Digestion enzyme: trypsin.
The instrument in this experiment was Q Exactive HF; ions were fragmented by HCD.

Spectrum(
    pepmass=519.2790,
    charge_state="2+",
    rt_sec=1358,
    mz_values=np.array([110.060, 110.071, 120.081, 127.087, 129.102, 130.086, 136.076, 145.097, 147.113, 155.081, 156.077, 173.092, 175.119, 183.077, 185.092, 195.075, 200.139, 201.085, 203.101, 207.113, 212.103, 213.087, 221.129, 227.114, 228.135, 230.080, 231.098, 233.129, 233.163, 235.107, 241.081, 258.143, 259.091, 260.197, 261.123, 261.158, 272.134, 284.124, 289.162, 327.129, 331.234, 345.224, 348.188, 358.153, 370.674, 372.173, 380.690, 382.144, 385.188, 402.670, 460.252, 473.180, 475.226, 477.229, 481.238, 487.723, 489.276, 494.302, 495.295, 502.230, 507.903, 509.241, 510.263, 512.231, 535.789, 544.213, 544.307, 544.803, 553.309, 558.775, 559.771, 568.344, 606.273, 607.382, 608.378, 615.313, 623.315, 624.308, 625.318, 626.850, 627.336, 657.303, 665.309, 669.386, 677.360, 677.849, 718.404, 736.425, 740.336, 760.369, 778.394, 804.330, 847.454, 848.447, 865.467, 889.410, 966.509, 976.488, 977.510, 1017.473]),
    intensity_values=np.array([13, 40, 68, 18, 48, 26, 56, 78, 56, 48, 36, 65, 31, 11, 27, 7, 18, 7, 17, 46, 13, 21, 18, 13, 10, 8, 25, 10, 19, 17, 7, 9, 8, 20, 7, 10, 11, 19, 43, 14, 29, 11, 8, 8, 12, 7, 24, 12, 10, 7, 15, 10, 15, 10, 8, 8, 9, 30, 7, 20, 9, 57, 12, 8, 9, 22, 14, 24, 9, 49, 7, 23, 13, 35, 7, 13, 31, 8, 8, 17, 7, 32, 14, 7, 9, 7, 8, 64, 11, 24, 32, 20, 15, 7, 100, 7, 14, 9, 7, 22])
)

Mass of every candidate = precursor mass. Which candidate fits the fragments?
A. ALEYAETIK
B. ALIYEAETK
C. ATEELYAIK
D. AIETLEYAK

Select C (ATEELYAIK). The b and y ion matches total 4 for A, 4 for B, 9 for C and 3 for D.

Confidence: confident, 99%
Peak annotations:
865.467  y7
145.097  a2
173.092  b2
736.425  y6
147.113  y1
136.076  Imm-Y
155.081  b2-H2O
129.102  y1-H2O
607.382  y5
494.302  y4
331.234  y3
130.086  y1-NH3
260.197  y2
284.124  b3-H2O
847.454  y7-H2O
966.509  y8
848.447  y7-NH3